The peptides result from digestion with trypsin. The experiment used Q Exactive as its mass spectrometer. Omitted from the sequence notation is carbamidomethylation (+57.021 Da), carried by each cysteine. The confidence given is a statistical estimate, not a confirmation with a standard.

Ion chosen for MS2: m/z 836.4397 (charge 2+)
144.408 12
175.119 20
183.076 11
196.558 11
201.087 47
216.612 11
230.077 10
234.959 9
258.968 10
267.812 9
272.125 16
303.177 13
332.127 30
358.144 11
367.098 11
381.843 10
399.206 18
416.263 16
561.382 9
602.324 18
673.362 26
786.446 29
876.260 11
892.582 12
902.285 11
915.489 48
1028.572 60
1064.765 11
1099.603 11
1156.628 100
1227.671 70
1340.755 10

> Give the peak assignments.
mz,ion
175.119,y1 +R
303.177,y3 +AG
416.263,y4 +I
602.324,y6 +GE
673.362,y7 +A
786.446,y8 +I
915.489,y9 +E
1028.572,y10 +L
1099.603,y11 +A
1156.628,y12 +G
1227.671,y13 +A
1340.755,y14 +L
201.087,b2 +EA
332.127,b3 +M
183.076,b2-18

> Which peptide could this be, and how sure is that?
{"EAMLAGALEIAGEIAGR": 0.99}

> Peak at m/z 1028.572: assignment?
m/z 1028.572 is assigned as y10, that is, the last 10 residues (LEIAGEIAGR), charge 1+.

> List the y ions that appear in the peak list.
y1, y3, y4, y6, y7, y8, y9, y10, y11, y12, y13 and y14.

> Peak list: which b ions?
b2 and b3.